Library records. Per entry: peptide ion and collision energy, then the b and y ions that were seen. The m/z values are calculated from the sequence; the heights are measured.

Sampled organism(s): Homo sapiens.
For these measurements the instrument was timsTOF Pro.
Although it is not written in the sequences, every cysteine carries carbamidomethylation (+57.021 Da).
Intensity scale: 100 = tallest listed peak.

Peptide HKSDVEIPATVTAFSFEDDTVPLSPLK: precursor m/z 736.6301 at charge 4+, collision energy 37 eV
    [327.713, 55] y6++
    [357.250, 100] y3
    [405.211, 62] b7++
    [444.282, 29] y4
    [453.738, 30] b8++
    [468.220, 23] b4
    [539.780, 76] b10++
    [557.366, 34] y5
    [567.289, 34] b5
    [589.314, 23] b11++
    [639.838, 34] b12++
    [654.419, 53] y6
    [675.357, 21] b13++
    [696.331, 19] b6
    [724.369, 27] y13++
    [753.487, 23] y7
    [792.407, 33] b15++
    [809.415, 45] b7
    [854.535, 16] y8
    [865.941, 26] b16++
    [969.562, 27] y9
    [977.505, 27] b9
    [1078.553, 19] b10
    [1084.589, 46] y10
    [1213.631, 22] y11

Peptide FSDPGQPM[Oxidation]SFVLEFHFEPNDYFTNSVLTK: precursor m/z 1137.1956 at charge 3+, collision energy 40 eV
    [350.135, 100] b3
    [460.313, 9] y4
    [632.267, 98] b6
    [876.356, 40] b8
    [1209.525, 46] b11
    [1389.660, 43] y23++
    [1398.690, 67] y12

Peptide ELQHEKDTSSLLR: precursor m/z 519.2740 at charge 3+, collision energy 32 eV
    [401.287, 36] y3
    [440.712, 60] b7++
    [488.319, 100] y4
    [575.351, 60] y5
    [593.315, 52] y10++
    [637.294, 45] b5
    [657.344, 33] y11++
    [676.399, 65] y6
    [713.886, 98] y12++
    [765.389, 50] b6
    [791.426, 29] y7
    [880.416, 43] b7
    [919.521, 50] y8
    [1048.563, 43] y9
    [1185.622, 33] y10

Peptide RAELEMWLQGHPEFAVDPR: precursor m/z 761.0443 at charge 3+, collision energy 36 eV
    [272.172, 100] y2
    [599.315, 57] b5
    [704.373, 59] y6
    [730.355, 77] b6
    [916.435, 48] b7
    [930.468, 49] y8
    [1005.481, 61] b17++
    [1029.519, 74] b8
    [1157.577, 31] b9

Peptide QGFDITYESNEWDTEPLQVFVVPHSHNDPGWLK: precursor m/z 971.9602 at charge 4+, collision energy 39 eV
    [448.183, 71] b4
    [561.267, 73] b5
    [600.350, 25] y5
    [662.314, 42] b6
    [693.849, 83] y12++
    [743.383, 100] y13++
    [816.918, 79] y14++
    [825.378, 65] b7
    [829.420, 34] y7
    [866.452, 82] y15++
    [954.420, 45] b8
    [987.023, 45] y17++
    [1035.550, 60] y18++
    [1041.452, 54] b9
    [1100.071, 35] y19++
    [1150.595, 81] y20++
    [1155.495, 33] b10
    [1208.108, 52] y21++
    [1284.538, 36] b11
    [1287.623, 9] y11
    [1301.148, 44] y22++

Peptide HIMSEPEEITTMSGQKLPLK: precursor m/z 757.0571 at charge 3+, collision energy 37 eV
    [357.250, 66] y3
    [382.191, 78] b3
    [469.223, 27] b4
    [477.205, 57] b8++
    [533.747, 81] b9++
    [551.818, 60] y10++
    [584.271, 66] b10++
    [598.265, 100] b5
    [598.429, 51] y5
    [726.487, 42] y6
    [783.509, 50] y7
    [836.453, 31] y15++
    [870.541, 55] y8
    [900.419, 82] b16++
    [944.490, 66] y17++
    [953.403, 16] b8
    [1001.581, 34] y9
    [1010.010, 60] y18++
    [1066.487, 52] b9
    [1203.677, 38] y11
    [1445.803, 14] y13

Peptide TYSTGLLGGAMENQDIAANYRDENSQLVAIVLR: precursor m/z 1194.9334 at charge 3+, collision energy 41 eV
    [387.271, 71] y3
    [623.304, 90] b6
    [670.461, 55] y6
    [736.388, 88] b7
    [850.430, 64] b9
    [931.000, 100] y16++
    [1052.508, 10] b11
    [1171.540, 64] b22++
    [1266.146, 88] y22++
    [1367.185, 54] y24++
    [1424.206, 8] y26++
    [1675.913, 8] y14

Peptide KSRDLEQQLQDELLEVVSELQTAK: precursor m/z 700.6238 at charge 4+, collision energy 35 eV
    [300.677, 6] b5++
    [319.198, 24] y3
    [438.245, 83] y8++
    [447.256, 32] y4
    [552.301, 77] y10++
    [560.340, 66] y5
    [613.828, 67] b10++
    [671.341, 100] b11++
    [689.383, 26] y6
    [729.389, 16] b6
    [735.863, 63] b12++
    [776.415, 84] y7
    [792.405, 72] b13++
    [848.947, 26] b14++
    [851.449, 18] y15++
    [857.448, 30] b7
    [875.483, 48] y8
    [913.468, 61] b15++
    [963.002, 58] b16++
    [974.552, 7] y9
    [985.506, 53] b8
    [1098.590, 33] b9
    [1100.571, 45] y19++
    [1103.594, 32] y10

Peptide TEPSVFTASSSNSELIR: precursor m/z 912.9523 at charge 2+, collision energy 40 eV
    [288.203, 39] y2
    [514.251, 37] b5
    [617.362, 62] y5
    [661.319, 43] b6
    [762.367, 44] b7
    [905.469, 100] y8
    [992.501, 54] y9
    [1063.538, 43] y10
    [1164.585, 35] y11
    [1311.654, 47] y12

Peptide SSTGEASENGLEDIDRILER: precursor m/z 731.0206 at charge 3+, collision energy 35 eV
    [417.246, 48] y3
    [579.809, 70] y9++
    [664.862, 7] y11++
    [721.884, 47] y12++
    [829.921, 100] y14++
    [865.439, 37] y15++
    [929.961, 93] y16++
    [958.471, 91] y17++
    [1008.995, 59] y18++
    [1029.569, 7] y8

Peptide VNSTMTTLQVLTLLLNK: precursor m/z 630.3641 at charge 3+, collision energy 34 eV
    [402.198, 91] b4
    [487.324, 73] y4
    [600.408, 72] y5
    [634.286, 65] b6
    [701.456, 93] y6
    [814.540, 68] y7
    [913.608, 100] y8
    [976.477, 81] b9
    [1154.751, 74] y10